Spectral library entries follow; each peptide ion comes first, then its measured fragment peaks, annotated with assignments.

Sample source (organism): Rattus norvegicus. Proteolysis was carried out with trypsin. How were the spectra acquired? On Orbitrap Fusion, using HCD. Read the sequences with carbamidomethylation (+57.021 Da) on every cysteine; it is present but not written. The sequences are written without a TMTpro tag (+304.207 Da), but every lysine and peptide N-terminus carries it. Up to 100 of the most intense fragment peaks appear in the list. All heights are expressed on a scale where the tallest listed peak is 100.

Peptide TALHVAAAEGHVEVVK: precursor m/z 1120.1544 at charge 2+
BEGIN PEAKS
140.96 <4>
159.60 <4>
162.47 <4>
173.50 <26>
173.50 <44>
175.99 <4>
201.88 <4>
207.91 <5>
214.68 <4>
226.12 <12>
230.17 <28>
232.18 <7>
233.18 <11>
274.19 <8>
279.13 <14>
305.21 <22> = whole tag
358.53 <5>
362.24 <8>
362.94 <4>
364.22 <6>
388.29 <5>
392.25 <15>
403.36 <5>
405.26 <7>
405.28 <5>
406.26 <35> = b1
418.30 <5>
424.32 <5>
428.24 <4>
433.27 <7>
449.30 <7> = a2
450.32 <6>
451.32 <95> = y1
459.29 <7> = b2-H2O
477.30 <58> = b2
484.80 <9>
492.82 <4>
509.25 <6>
520.31 <6> = b8++
548.30 <5>
550.24 <5>
550.39 <41> = y2
562.39 <14> = a3
569.94 <5>
590.38 <77> = b3
613.35 <11> = b10++
636.31 <11>
649.46 <31> = y3
649.84 <11>
667.88 <9>
681.88 <17> = b11++
699.45 <35> = a4
726.44 <5>
727.44 <100> = b4
731.41 <10> = b12++
761.38 <5>
765.35 <12>
778.50 <47> = y4
780.28 <6>
781.93 <6>
791.47 <5>
795.93 <41> = b13++
798.52 <18> = a5
826.51 <62> = b5
845.47 <17> = b14++
864.42 <10>
877.57 <21> = y5
882.01 <5> = y14++
891.44 <7>
897.55 <43> = b6
907.33 <5>
923.93 <5>
963.49 <8>
968.58 <29> = b7
1001.48 <7>
1014.62 <9> = y6
1039.62 <23> = b8
1071.65 <29> = y7
1082.01 <5>
1111.14 <6> = p-H2O++
1111.65 <10> = p-NH3++
1113.16 <5>
1168.66 <26> = b9
1200.69 <10> = y8
1225.68 <8> = b10
1271.73 <17> = y9
1334.75 <9> = a11
1342.76 <9> = y10
1362.74 <22> = b11
1413.80 <32> = y11
1420.69 <6>
1461.80 <9> = b12
1500.92 <5>
1512.87 <12> = y12
1590.85 <16> = b13
1649.93 <12> = y13
1689.92 <10> = b14
1788.98 <12> = b15
1828.00 <6>
1991.92 <6>
END PEAKS
Certainty: secure

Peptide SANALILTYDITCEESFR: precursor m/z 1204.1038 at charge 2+
BEGIN PEAKS
120.08 <15> = immonium F
121.30 <4>
136.08 <4> = immonium Y
138.06 <7>
151.44 <4>
155.08 <5>
155.24 <5>
158.09 <5> = y1-NH3
165.21 <5>
165.87 <4>
169.10 <5>
170.03 <5>
170.79 <4>
172.06 <5>
172.63 <5>
173.15 <5>
173.50 <30>
173.50 <100>
175.12 <19> = y1
183.15 <7>
189.10 <5>
191.12 <8>
195.26 <5>
211.14 <10>
213.23 <5>
218.84 <4>
227.77 <5>
230.17 <41>
232.18 <7>
233.18 <14>
288.20 <6>
305.21 <56> = whole tag
322.24 <6>
323.23 <7>
348.26 <10>
362.24 <8>
364.25 <6> = a1
376.25 <12>
388.29 <15>
390.30 <9>
392.25 <15> = b1
404.28 <7>
406.26 <11>
409.22 <10> = y3
418.30 <19>
420.24 <14>
434.26 <8>
451.32 <70>
475.32 <10>
505.29 <7>
508.34 <6>
521.07 <6>
538.26 <9> = y4
538.35 <8>
548.37 <23>
577.33 <13> = b3
637.42 <11>
648.36 <20> = b4
738.43 <7>
753.41 <11>
761.45 <28> = b5
818.91 <7>
849.50 <20>
863.48 <6>
874.53 <9> = b6
903.50 <9>
964.53 <7>
965.53 <8>
1041.46 <17> = y8
1049.54 <7>
1078.59 <6>
1172.60 <7>
1181.63 <7>
1184.65 <6>
1261.69 <8>
1277.10 <6>
1670.84 <7>
1873.89 <7>
END PEAKS
Certainty: secure

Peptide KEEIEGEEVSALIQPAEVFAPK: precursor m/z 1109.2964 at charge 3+
BEGIN PEAKS
120.08 <2> = immonium F
141.10 <2> = internal PA-CO
169.10 <5> = internal PA
173.15 <1>
173.50 <5>
173.50 <7>
175.12 <2>
183.11 <1>
199.18 <2>
201.09 <4> = internal AE
229.12 <2> = internal EV
230.17 <8>
232.18 <2>
233.18 <3>
240.13 <1>
242.15 <2> = internal IQ
251.15 <1>
252.13 <1>
272.16 <2> = internal SAL
298.14 <13> = internal PAE
300.16 <2> = internal IEG
305.21 <6> = whole tag
319.21 <2>
356.19 <2>
369.21 <3>
369.26 <1> = b1++
376.25 <1>
381.18 <1>
388.29 <4>
390.30 <1>
397.21 <7> = internal PAEV
404.28 <1>
406.26 <1>
408.19 <2>
409.17 <4>
418.30 <1>
433.78 <2> = b2++
451.32 <17> = y1
461.30 <1>
468.24 <1>
498.30 <6> = b3++
507.25 <1>
508.24 <3>
516.28 <2>
540.85 <2>
544.28 <2> = internal PAEVF
547.37 <5>
548.37 <100> = y2
554.85 <5> = b4++
587.32 <1>
615.31 <3> = internal PAEVFA
619.37 <9> = b5++
619.41 <22> = y3
636.87 <3> = y9-H2O++
647.88 <4> = b6++
698.40 <4>
711.90 <2>
712.40 <16> = b7++
737.52 <3> = b1
762.92 <6>
766.48 <16> = y4
767.92 <2> = b8-H2O++
776.42 <2>
776.92 <43> = b8++
812.46 <2>
817.45 <2> = b9-H2O++
821.47 <1>
825.95 <3>
826.46 <26> = b9++
855.97 <2>
860.46 <2>
860.97 <26> = b10-H2O++
865.55 <5> = y5
869.47 <3>
869.97 <28> = b10++
887.48 <2>
891.49 <4>
895.98 <2>
896.48 <45> = b11-H2O++
904.99 <2>
905.49 <25> = b11++
948.03 <2>
953.53 <2>
961.53 <1>
962.03 <13> = b12++
994.59 <2> = y6
995.60 <4> = b3
1005.08 <1>
1018.57 <3> = b13++
1065.63 <2> = y7
1082.60 <2> = b14++
1162.68 <13> = y8
1237.73 <2> = b5
1272.73 <2> = y9-H2O
1273.72 <2> = y9-NH3
1392.70 <1>
1423.79 <1> = b7
1552.83 <2> = b8
1652.90 <1>
1923.05 <1> = b12
END PEAKS
Certainty: secure